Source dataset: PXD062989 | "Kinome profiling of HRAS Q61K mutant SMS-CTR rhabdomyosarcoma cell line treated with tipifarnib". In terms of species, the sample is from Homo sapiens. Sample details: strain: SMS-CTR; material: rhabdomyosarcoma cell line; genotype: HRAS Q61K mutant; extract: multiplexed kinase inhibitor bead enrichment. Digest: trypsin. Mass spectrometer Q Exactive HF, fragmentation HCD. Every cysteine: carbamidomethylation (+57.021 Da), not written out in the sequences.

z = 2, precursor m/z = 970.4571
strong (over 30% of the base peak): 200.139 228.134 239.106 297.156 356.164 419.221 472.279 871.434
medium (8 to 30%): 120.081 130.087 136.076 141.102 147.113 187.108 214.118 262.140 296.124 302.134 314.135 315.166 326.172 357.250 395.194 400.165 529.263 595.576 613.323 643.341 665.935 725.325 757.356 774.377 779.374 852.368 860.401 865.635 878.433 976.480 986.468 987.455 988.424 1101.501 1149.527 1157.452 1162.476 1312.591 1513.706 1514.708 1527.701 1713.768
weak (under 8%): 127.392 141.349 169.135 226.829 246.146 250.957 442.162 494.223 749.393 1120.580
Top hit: NLSVDVYYDPMGNPLDK
Conf.: confident
Modified residues: none
Elemental formula: C86H130N20O29S
Calculated monoisotopic mass: 1938.9033 Da
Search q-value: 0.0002
Source protein: Protein-glutamine gamma-glutamyltransferase E (TGM3, Q08188)
Location: 306-322
Protein's organism: Homo sapiens
Precursor neutral mass: 1938.900 Da
Labelled peaks:
y8: 871.434
a2: 200.139
b3-H2O: 297.156
b2: 228.134
y4: 472.279
y11: 1312.591
y10: 1149.527
y7-NH3: 757.356
y9: 986.468
internal-SVD: 302.134
Imm-Y: 136.076
y6: 643.341
internal-SV: 187.108
y1: 147.113
y7: 774.377
y2: 262.140
internal-PMGN: 400.165
b3: 315.166
y1-NH3: 130.087
b5: 529.263
internal-PLD: 326.172
internal-YYD: 442.162